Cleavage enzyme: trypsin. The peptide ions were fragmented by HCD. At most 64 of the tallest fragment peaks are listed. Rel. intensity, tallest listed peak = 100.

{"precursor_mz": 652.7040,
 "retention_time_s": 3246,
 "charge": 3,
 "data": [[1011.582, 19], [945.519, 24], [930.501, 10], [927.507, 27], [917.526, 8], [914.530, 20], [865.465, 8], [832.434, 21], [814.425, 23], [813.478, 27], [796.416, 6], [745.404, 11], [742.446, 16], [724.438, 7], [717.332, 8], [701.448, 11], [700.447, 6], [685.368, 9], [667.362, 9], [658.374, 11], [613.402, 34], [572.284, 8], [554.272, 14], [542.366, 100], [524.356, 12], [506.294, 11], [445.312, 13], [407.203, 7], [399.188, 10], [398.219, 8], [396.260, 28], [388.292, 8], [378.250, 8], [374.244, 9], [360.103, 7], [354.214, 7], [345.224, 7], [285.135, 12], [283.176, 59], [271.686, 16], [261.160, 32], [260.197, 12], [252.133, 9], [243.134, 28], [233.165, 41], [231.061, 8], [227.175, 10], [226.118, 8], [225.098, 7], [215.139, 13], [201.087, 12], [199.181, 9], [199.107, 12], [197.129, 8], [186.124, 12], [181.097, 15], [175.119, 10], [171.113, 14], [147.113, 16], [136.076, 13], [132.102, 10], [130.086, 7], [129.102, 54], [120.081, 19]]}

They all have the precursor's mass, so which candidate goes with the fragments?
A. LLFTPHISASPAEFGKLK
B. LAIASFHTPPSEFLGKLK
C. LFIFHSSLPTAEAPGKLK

C (LFIFHSSLPTAEAPGKLK).

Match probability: 99%
Annotation: {"y5": 542.37, "int PGK": 283.18, "y1-H2O": 129.10, "a2": 233.17, "y6": 613.40, "b2": 261.16, "int PGKL": 396.26, "b8-H2O": 927.51, "y8": 813.48, "b8": 945.52, "b7-H2O": 814.43, "b7": 832.43, "y9": 914.53, "y10": 1011.58, "imm. F": 120.08, "y5++": 271.69, "y1": 147.11, "y7": 742.45, "int PT-H2O": 181.10, "int PT-CO": 171.11, "y4": 445.31, "int FH": 285.14, "int GK": 186.12, "int PT": 199.11, "y2": 260.20, "int AE": 201.09, "y10++": 506.29, "b5": 658.37, "b6": 745.40, "int PTAE": 399.19, "b3": 374.24, "a8": 917.53, "y3": 388.29, "int APG": 226.12, "int IFH": 398.22, "int HS": 225.10, "y7-H2O": 724.44, "int APGK": 354.21, "y1-NH3": 130.09}